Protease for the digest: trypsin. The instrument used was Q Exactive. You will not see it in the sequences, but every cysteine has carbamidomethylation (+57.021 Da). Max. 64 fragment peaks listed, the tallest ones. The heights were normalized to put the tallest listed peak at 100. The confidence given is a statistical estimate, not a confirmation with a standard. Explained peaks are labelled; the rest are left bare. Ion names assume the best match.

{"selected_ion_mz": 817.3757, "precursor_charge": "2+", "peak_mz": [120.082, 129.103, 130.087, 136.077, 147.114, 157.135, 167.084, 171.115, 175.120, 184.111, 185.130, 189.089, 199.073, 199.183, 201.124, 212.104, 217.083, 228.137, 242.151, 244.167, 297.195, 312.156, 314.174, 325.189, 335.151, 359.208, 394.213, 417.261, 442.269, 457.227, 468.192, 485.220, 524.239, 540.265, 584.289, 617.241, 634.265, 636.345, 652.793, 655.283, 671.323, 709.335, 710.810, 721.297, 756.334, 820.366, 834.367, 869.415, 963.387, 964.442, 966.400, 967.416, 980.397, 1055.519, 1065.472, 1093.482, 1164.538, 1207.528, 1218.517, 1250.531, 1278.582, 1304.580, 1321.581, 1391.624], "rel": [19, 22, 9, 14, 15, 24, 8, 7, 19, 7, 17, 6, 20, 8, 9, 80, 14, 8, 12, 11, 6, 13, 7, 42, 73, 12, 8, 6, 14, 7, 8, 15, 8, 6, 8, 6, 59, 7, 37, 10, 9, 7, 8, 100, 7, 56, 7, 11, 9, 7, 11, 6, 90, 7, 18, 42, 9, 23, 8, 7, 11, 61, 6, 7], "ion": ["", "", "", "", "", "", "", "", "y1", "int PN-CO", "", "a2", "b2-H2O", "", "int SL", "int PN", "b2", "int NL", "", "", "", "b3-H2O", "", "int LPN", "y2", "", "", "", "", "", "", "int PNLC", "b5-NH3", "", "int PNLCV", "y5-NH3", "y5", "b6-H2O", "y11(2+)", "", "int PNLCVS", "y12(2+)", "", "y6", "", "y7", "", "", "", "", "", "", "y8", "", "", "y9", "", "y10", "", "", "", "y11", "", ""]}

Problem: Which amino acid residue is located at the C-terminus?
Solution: Arginine, symbol R.

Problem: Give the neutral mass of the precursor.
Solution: The expression (m/z − 1.00728) × 2 evaluates to 1632.737 Da.

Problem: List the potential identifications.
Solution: ESLPNLCVSPSDCR
Estimated probability: 99%

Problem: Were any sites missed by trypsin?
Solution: Zero missed sites.

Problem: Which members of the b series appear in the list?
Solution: b2.